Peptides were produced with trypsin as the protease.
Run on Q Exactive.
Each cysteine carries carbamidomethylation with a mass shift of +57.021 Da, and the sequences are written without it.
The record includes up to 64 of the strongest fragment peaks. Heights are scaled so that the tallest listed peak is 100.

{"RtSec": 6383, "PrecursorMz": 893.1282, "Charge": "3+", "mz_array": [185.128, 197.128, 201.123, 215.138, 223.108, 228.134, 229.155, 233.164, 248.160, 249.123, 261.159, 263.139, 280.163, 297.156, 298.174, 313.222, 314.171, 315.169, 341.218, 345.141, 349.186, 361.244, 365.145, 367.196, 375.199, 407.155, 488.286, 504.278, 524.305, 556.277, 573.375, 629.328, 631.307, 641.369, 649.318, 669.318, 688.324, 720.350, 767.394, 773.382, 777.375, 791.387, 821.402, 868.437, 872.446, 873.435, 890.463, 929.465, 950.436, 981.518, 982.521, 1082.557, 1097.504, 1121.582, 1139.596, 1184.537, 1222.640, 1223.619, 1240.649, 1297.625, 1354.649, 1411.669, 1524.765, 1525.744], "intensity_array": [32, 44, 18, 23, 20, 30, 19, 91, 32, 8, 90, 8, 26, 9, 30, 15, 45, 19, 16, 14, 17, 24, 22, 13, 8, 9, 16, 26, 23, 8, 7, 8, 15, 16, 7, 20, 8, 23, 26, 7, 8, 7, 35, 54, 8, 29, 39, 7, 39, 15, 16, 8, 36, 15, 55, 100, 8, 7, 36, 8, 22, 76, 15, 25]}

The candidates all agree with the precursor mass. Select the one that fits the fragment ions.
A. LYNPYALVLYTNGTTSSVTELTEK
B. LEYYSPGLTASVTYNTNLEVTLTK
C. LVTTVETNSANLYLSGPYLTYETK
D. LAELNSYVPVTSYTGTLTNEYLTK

D, that is, LAELNSYVPVTSYTGTLTNEYLTK.

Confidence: 0.99
Fragment matches: [(185.128, "b2"), (248.160, "y2"), (280.163, "internal PVT-H2O"), (298.174, "internal PVT"), (314.171, "b3"), (345.141, "internal TNE"), (361.244, "y3"), (365.145, "internal NSY"), (375.199, "y6-H2O^2"), (407.155, "internal NEY"), (524.305, "y4"), (649.318, "internal PVTSYT"), (767.394, "y6"), (773.382, "b7-H2O"), (791.387, "b7"), (868.437, "y7"), (872.446, "b8-H2O"), (873.435, "b8-NH3"), (890.463, "b8"), (981.518, "y8"), (982.521, "y8+i"), (1082.557, "y9"), (1121.582, "y10-H2O"), (1139.596, "y10"), (1222.640, "y11-H2O"), (1223.619, "y11-NH3"), (1240.649, "y11")]
Likely co-fragmented peptide: LFIGGLSFETTDESLR, 2+, precursor 892.96. Ions: b2 261.159, b5 488.286, y4 504.278, y6 720.350, y7 821.402, y8 950.436, y9 1097.504, y10 1184.537, y11 1297.625, y12 1354.649, y13 1411.669